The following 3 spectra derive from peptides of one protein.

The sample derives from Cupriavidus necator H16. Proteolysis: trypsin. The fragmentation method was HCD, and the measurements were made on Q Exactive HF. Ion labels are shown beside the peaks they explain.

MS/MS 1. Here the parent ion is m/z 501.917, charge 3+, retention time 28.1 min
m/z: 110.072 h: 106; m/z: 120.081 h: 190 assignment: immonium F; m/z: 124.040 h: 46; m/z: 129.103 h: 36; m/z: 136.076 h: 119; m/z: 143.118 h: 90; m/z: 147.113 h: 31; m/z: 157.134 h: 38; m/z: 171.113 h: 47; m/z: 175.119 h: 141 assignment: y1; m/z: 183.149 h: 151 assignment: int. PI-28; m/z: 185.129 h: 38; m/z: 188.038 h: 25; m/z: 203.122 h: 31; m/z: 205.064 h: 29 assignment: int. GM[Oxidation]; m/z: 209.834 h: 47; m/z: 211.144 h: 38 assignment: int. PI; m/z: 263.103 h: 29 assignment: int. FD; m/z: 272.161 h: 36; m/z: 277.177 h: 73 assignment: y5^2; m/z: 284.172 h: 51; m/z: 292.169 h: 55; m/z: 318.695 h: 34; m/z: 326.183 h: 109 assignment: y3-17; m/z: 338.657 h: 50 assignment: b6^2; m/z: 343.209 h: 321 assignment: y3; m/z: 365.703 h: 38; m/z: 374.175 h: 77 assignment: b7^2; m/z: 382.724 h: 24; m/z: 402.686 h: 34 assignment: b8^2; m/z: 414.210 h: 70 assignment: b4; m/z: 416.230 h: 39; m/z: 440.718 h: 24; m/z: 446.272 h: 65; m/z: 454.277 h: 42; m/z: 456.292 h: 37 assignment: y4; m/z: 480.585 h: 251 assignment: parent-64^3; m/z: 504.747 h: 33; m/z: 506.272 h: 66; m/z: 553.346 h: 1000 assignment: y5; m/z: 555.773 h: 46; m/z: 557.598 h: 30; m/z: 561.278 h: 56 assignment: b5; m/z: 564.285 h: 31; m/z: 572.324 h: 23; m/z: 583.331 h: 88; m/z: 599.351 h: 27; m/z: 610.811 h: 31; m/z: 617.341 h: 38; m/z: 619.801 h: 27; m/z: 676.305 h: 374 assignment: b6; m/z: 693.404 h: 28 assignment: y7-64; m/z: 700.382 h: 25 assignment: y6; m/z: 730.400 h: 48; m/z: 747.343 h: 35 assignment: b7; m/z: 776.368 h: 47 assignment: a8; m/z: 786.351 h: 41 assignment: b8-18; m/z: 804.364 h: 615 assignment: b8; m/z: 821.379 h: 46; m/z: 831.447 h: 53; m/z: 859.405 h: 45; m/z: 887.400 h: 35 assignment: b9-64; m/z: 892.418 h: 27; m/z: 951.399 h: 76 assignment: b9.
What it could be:
  RDAAFDAGM[Oxidation]PIPAR (confidence 99%)
Further peaks fit a co-eluting peptide: GLTFHSALR, charge 2, m/z 501.28; its peaks: 171.113 = b2, 272.161 = b3, 446.272 = y4, 583.331 = y5, 730.400 = y6, 831.447 = y7

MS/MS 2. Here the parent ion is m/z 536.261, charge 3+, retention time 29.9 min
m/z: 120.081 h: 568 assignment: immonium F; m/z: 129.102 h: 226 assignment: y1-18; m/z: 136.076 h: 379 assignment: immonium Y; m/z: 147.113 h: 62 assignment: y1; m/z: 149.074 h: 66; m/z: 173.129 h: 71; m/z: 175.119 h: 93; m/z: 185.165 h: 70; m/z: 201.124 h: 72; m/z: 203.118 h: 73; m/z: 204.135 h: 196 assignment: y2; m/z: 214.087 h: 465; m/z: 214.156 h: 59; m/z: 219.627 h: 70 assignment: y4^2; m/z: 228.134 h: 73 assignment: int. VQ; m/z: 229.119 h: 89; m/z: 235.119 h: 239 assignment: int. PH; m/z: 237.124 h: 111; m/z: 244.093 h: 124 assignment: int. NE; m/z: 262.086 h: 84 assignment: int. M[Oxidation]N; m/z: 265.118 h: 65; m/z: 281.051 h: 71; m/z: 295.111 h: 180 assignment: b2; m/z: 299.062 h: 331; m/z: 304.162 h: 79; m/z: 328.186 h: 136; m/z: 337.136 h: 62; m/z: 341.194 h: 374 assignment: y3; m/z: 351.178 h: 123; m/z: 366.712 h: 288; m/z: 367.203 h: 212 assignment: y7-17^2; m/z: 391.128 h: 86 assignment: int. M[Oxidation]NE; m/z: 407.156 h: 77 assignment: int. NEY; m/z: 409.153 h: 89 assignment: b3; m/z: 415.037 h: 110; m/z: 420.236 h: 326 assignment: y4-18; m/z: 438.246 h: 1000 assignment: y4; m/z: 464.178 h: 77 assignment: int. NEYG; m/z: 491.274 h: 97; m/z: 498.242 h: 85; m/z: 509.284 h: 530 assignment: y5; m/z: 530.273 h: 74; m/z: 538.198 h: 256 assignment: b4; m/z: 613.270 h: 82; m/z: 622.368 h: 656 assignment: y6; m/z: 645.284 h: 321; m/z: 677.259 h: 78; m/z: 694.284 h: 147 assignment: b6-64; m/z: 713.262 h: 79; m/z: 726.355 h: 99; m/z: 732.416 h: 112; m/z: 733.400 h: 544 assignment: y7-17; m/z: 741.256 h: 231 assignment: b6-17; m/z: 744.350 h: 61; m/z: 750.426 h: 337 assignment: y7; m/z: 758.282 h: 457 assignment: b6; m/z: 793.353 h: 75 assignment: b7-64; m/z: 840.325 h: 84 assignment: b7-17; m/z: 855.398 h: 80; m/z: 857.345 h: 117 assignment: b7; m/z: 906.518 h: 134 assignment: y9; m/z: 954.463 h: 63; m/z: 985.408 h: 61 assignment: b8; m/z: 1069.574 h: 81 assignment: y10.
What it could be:
  FM[Oxidation]NEYGVQLAPHGK (confidence 99%)
Further peaks fit a co-eluting peptide: MQTYEVELDGHER, charge 3, m/z 536.24; its peaks: 175.119 = y1, 304.162 = y2, 498.242 = y4, 613.270 = y5, 726.355 = y6, 855.398 = y7, 954.463 = y8

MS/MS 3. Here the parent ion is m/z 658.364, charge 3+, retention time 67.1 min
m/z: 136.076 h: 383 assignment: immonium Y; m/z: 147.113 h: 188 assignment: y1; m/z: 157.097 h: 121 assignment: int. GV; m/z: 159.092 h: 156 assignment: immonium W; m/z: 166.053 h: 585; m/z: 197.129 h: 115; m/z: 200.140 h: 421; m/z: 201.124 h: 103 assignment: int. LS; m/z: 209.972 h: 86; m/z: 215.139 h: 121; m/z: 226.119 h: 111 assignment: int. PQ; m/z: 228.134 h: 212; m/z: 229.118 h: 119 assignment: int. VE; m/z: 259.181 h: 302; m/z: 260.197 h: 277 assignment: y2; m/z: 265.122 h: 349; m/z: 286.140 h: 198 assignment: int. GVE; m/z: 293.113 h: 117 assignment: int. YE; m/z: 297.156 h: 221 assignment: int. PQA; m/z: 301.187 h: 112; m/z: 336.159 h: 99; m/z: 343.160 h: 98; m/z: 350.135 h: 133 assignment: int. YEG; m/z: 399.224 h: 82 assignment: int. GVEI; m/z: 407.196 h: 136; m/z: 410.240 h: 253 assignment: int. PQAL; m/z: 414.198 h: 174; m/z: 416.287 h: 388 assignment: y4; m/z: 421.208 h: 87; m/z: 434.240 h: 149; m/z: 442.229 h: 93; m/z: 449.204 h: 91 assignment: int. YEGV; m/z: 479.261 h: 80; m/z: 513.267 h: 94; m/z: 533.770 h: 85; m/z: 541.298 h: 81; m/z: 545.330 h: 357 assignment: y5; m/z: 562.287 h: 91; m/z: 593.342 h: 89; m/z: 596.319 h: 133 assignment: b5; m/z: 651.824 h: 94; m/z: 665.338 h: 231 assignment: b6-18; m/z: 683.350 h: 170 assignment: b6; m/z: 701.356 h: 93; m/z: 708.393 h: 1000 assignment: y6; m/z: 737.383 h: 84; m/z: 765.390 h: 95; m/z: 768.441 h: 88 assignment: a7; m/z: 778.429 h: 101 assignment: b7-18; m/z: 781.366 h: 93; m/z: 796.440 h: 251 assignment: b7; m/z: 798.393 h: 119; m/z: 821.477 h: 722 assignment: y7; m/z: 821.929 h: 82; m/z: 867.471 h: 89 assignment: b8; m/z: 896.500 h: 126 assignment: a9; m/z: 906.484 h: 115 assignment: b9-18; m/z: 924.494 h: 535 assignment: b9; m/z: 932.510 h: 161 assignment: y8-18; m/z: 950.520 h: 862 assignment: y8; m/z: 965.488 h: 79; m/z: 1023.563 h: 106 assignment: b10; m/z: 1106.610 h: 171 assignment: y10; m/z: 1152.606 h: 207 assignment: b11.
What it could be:
  WPQALSLAGVEIYEGVLK (confidence 90%)
  PWQALSLAGVEIYEGVLK (confidence 10%)
The peaks leave doubt about the order of one residue pair.
Further peaks fit a co-eluting peptide: NIDAVVDAIAAVM[Oxidation], charge 2, m/z 659.34; its peaks: 166.053 = y1, 228.134 = b2, 265.122 = y2, 336.159 = y3, 343.160 = b3, 407.196 = y4, 414.198 = b4, 513.267 = b5

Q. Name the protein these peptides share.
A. Amino acid aldolase or racemase (H16_B1211, Q0K1X3).

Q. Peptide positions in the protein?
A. FMNEYGVQLAPHGK (64-77), WPQALSLAGVEIYEGVLK (196-213), RDAAFDAGMPIPAR (333-346).

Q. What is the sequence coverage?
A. covered=46; length=422 residues; coverage=11%